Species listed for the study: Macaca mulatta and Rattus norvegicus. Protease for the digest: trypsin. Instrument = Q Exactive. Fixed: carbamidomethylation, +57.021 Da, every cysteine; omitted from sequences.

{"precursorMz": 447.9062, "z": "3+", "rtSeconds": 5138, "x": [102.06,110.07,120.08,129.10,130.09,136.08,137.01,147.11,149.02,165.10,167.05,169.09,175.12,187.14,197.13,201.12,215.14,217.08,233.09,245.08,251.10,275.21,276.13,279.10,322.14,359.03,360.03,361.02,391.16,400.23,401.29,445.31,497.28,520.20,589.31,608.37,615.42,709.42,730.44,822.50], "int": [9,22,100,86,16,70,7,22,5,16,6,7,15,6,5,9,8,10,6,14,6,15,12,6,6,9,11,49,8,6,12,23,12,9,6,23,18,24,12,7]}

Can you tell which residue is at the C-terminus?
That is lysine (K).

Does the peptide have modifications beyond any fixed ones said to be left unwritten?
No, there is none to report.

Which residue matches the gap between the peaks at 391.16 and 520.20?
That is a gap of 129.04, so it matches glutamate (E) (residue mass 129.04).

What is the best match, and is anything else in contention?
1) FQDEITYGLKK - 0.99

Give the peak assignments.
102.06 -> imm(E); 120.08 -> imm(F); 129.10 -> y(1)-H2O; 130.09 -> y(1)-NH3; 136.08 -> imm(Y); 147.11 -> y(1); 187.14 -> internal-IT-CO; 197.13 -> internal-IT-H2O; 215.14 -> internal-IT; 217.08 -> internal-DE-CO; 245.08 -> internal-DE; 275.21 -> y(2); 276.13 -> b(2); 322.14 -> internal-TYG; 391.16 -> b(3); 445.31 -> y(4); 520.20 -> b(4); 608.37 -> y(5); 709.42 -> y(6); 822.50 -> y(7)

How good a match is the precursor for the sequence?
Taking 447.9065 as the calculated m/z, the error equals -0.6 ppm.

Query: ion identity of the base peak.
At m/z 120.08: imm(F), corresponding to the immonium ion of phenylalanine.

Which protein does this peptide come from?
Protein bassoon (Bsn, O88778, Rattus norvegicus), residues 3399 to 3409 (other genes whose proteins hold it: 2).

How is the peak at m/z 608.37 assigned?
It is y(5) at m/z 608.37: the last 5 residues (YGLKK), charge 1+.